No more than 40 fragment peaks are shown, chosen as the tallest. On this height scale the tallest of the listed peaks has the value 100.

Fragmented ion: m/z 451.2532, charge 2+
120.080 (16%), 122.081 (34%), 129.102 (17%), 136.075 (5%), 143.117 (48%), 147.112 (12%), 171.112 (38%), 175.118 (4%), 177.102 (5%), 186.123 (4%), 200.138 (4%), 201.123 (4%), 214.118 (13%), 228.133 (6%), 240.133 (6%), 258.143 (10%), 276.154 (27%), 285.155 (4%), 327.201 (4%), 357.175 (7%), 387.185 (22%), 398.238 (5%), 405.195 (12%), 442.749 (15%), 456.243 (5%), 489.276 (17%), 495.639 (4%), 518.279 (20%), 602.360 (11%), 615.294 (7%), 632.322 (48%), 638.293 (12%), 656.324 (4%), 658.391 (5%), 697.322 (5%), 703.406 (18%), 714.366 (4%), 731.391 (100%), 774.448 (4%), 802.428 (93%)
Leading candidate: VAVNLEEK, very high
Mods: none
Formula: C39H68N10O14
Monoisotopic mass: 900.4916 Da
Mass error: +0.2 ppm
Share of listed intensity explained: 75%
Cleavages seen: 7 of 7
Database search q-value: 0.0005
Precursor neutral mass: 900.492 Da
Order taken from the database: none
Fragment assignments:
120.080 (16%) <unknown>, 122.081 (34%) <unknown>, 129.102 (17%) <y1-H2O>, 136.075 (5%) <unknown>, 143.117 (48%) <a2>, 147.112 (12%) <y1>, 171.112 (38%) <b2>, 175.118 (4%) <unknown>, 177.102 (5%) <unknown>, 186.123 (4%) <internal VN-CO>, 200.138 (4%) <internal NL-CO>, 201.123 (4%) <unknown>, 214.118 (13%) <internal VN>, 228.133 (6%) <internal NL>, 240.133 (6%) <unknown>, 258.143 (10%) <y2-H2O>, 276.154 (27%) <y2>, 285.155 (4%) <internal AVN>, 327.201 (4%) <internal VNL>, 357.175 (7%) <internal NLE>, 387.185 (22%) <y3-H2O>, 398.238 (5%) <internal AVNL>, 405.195 (12%) <y3>, 442.749 (15%) <unknown>, 456.243 (5%) <internal VNLE>, 489.276 (17%) <unknown>, 495.639 (4%) <unknown>, 518.279 (20%) <y4>, 602.360 (11%) <unknown>, 615.294 (7%) <y5-NH3>, 632.322 (48%) <y5>, 638.293 (12%) <unknown>, 656.324 (4%) <unknown>, 658.391 (5%) <unknown>, 697.322 (5%) <unknown>, 703.406 (18%) <unknown>, 714.366 (4%) <y6-NH3>, 731.391 (100%) <y6>, 774.448 (4%) <unknown>, 802.428 (93%) <y7>

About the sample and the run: Species: Spironucleus salmonicida. The peptides come from proteins digested with trypsin. Measured on Orbitrap Fusion Lumos.